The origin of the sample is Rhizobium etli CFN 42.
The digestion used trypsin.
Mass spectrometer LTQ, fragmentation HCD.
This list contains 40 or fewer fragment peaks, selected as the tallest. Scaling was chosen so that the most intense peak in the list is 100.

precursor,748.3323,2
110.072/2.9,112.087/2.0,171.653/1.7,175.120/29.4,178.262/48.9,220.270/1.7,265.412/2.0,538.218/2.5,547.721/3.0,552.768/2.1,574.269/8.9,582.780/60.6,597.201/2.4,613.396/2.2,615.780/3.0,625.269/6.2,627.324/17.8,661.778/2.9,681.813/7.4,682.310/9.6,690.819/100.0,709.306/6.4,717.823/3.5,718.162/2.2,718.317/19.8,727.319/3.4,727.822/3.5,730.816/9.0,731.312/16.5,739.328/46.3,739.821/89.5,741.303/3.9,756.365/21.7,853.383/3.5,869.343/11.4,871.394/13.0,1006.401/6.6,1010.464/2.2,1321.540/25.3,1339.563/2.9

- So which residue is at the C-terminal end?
  Arginine, written R.

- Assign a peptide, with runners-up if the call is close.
  DSEHRDEHSVER
Confidence: 0.99

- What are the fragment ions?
  y11²⁺ 690.819
p-NH3²⁺ 739.821
y9²⁺ 582.780
p-H2O²⁺ 739.328
y1 175.120
b11 1321.540
y6 756.365
y5 627.324
y7 871.394
b7 869.343
y11-NH3²⁺ 682.310
y9-NH3²⁺ 574.269
y11-H2O²⁺ 681.813
b8 1006.401
b5 625.269
y7-H2O 853.383
Imm-H 110.072
b9-H2O²⁺ 538.218
y8-NH3 1010.464
Imm-R-NH3 112.087

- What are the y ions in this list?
  y1, y5, y6, y7, y9 and y11.

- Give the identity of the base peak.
  The ion y11²⁺ gives the peak at m/z 690.819; it corresponds to the last 11 residues (SEHRDEHSVER), charge 2+.